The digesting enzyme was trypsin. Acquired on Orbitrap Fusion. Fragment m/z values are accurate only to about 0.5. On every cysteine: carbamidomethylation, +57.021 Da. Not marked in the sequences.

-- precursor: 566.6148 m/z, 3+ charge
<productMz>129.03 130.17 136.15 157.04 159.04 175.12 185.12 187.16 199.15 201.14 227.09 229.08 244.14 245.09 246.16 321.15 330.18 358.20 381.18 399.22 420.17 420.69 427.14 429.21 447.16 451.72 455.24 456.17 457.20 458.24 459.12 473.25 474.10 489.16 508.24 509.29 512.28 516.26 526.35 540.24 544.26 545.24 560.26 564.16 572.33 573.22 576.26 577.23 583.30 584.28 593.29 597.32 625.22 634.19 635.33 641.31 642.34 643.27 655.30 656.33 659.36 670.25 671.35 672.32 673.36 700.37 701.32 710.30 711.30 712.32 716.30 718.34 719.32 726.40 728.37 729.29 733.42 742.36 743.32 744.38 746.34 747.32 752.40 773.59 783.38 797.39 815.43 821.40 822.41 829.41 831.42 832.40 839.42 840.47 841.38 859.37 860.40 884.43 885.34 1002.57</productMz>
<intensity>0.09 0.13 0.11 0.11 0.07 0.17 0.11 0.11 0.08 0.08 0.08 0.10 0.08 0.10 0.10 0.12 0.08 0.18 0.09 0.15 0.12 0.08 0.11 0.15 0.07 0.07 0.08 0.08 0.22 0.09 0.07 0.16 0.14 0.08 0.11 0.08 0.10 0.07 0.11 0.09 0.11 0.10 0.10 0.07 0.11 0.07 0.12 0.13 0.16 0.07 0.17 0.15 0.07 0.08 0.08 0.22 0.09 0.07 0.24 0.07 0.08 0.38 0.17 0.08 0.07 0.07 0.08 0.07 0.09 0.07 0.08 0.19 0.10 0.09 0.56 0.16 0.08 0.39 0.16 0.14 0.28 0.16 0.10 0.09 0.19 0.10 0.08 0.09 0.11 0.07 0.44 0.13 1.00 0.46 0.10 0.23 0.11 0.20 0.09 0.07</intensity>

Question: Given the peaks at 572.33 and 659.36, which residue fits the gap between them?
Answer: Peak-to-peak difference 87.03; matches serine (S), residue mass 87.03.

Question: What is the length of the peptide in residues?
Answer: Residues: 15.

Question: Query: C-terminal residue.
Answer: R (arginine).

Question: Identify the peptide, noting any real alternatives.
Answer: RDNSVSSLPSFTTMR
Estimated probability: 99%

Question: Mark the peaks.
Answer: y_1 (175.12), a_2 (244.14), b_6++ (330.18), a_3 (358.20), y_7++ (420.17), b_4-H2O (455.24), b_4-NH3 (456.17), b_4 (473.25), y_4 (508.24), a_5 (544.26), b_5 (572.33), b_6-H2O (641.31), y_5 (655.30), y_5 isotope (656.33), b_6 (659.36), b_7-H2O (728.37), b_7-H2O isotope (729.29), y_6 (742.36), y_6 isotope (743.32), b_7 (746.34), b_7 isotope (747.32), y_7 (839.42), y_7 isotope (840.47), b_8 (859.37), b_8 isotope (860.40)